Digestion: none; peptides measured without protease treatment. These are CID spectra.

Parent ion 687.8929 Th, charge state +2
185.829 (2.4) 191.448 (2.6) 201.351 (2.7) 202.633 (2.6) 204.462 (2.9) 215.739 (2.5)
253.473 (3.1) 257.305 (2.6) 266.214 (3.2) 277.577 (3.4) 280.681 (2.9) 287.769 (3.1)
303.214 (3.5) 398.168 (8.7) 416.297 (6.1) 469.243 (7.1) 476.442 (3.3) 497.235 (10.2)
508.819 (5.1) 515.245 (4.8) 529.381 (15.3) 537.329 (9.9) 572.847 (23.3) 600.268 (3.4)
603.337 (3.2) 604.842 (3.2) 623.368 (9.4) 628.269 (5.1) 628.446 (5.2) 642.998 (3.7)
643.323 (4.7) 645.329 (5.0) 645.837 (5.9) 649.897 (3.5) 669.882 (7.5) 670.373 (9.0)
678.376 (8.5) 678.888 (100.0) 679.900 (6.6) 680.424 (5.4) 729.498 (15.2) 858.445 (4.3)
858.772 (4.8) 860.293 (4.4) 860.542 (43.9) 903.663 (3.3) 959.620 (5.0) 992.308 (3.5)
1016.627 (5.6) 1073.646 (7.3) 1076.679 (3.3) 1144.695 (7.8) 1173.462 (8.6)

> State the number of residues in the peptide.
The peptide has 13 residues.

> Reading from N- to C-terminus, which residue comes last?
Arginine, R.

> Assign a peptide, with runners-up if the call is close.
1) ETAGGVMTVLIKR	99%

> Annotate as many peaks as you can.
y2 at 303.214, b5-H2O at 398.168, y3 at 416.297, b6-H2O at 497.235, y9^2 at 508.819, b6 at 515.245, y4 at 529.381, y10^2 at 537.329, y11^2 at 572.847, y12^2 at 623.368, b7-H2O at 628.269, y5 at 628.446, prec-H2O^2 at 678.888, y6 at 729.498, y7 at 860.542, y9 at 1016.627, y10 at 1073.646, y11 at 1144.695

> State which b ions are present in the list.
b6.

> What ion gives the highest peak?
For m/z 678.888, the assignment is prec-H2O^2: the whole peptide after loss of water.

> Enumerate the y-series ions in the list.
y2, y3, y4, y5, y6, y7, y9, y10, y11 and y12.